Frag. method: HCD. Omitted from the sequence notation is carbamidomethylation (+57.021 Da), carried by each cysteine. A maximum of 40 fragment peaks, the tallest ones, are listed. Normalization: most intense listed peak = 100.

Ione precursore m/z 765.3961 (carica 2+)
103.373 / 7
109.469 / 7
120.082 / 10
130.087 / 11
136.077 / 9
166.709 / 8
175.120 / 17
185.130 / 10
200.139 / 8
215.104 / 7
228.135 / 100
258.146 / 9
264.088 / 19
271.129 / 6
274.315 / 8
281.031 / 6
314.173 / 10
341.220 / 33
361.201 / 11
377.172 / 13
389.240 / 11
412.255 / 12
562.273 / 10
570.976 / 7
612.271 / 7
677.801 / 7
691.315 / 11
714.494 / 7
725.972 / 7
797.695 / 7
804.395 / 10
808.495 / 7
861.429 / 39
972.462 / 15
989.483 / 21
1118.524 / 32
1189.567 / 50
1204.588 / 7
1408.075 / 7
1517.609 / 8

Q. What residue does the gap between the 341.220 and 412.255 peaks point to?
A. Gap: 71.035 | Match: alanine (A) | Residue mass: 71.037

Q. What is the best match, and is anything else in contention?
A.
1) [Carbamyl]-ALIAEQGLENSWR: 99%

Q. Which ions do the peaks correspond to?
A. b2 (228.135) | y10 (1189.567) | y7 (861.429) | b3 (341.220) | y9 (1118.524) | y8 (989.483) | y1 (175.120) | y8-17 (972.462) | b4 (412.255) | y2 (361.201) | y5 (691.315) | internal-IAE (314.173) | internal-IA (185.130) | y6 (804.395) | y4 (562.273) | a2 (200.139)

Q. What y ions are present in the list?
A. y1, y2, y4, y5, y6, y7, y8, y9 and y10.